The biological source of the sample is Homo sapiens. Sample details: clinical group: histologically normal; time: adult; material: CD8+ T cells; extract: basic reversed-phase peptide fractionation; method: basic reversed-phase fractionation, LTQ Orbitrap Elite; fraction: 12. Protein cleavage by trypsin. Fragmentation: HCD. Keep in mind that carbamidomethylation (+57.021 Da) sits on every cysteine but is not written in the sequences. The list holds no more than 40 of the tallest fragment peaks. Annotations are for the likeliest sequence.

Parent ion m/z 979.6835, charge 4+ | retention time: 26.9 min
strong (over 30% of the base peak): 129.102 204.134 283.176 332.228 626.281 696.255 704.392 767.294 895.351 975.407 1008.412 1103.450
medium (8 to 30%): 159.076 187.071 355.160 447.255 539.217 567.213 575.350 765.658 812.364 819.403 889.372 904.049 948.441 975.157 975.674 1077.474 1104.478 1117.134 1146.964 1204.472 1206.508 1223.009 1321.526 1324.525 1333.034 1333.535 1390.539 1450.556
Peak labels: 204.134 [y2] | 332.228 [y3] | 447.255 [y4] | 575.350 [y5] | 704.392 [y6] | 187.071 [b2] | 567.213 [b5] | 696.255 [b6] | 767.294 [b7] | 895.351 [b8] | 626.281 [b11++] | 812.364 [b15++] | 129.102 [y1-H2O] | 159.076 [a2] | 539.217 [a5] | 283.176 [int. PGK]
Top candidate: DAENHEAQLKN(deam)GSLDSPGKQDTEEDEEEDEKDKGK (90%)
Molecular formula: C157H247N45O72
Theoretical neutral mass: 3914.7050 Da
Mass error: -0.0 ppm
Matched intensity: 53%
Bond coverage: 12 of 34
Taxon: Homo sapiens
Precursor neutral mass: 3914.705 Da
Stretches of unproven order: D1-A2, E3-H5, L9-N11, G12-D15, S16-D29, G34-K35